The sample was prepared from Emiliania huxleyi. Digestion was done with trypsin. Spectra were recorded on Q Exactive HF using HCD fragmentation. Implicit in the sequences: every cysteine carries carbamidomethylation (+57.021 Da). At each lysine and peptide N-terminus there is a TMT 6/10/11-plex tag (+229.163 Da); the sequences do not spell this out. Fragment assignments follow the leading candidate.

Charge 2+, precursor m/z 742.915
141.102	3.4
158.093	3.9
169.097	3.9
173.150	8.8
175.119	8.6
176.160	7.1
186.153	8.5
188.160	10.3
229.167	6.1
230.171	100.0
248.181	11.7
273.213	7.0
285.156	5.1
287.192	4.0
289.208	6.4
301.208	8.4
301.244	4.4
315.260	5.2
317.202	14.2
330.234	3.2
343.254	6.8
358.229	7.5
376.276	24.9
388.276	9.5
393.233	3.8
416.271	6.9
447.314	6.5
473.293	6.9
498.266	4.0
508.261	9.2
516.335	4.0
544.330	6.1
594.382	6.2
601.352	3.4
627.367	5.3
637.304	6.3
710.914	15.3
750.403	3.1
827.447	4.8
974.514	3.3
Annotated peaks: 376.276 [y1 +K]; 447.314 [y2 +A]; 594.382 [y3 +F]; 317.202 [b1 +S]; 416.271 [b2 +V]; 473.293 [b3 +G]; 544.330 [b4 +A]; 627.367 [b5-CH4SO]; 827.447 [b7-CH4SO]; 974.514 [b8-CH4SO]; 289.208 [a1]; 388.276 [a2]; 516.335 [a4]; 710.914 [precursor-CH4SO++]; 230.171 [whole tag]
Hits: {"SVGAM[+15.9949]AEFAK": 0.99}
Modifications: oxidation on M5 | Calculated monoisotopic mass: 1483.8110 Da | Matched intensity: 59% | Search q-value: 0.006 | Residues the ladder does not order: M5-E7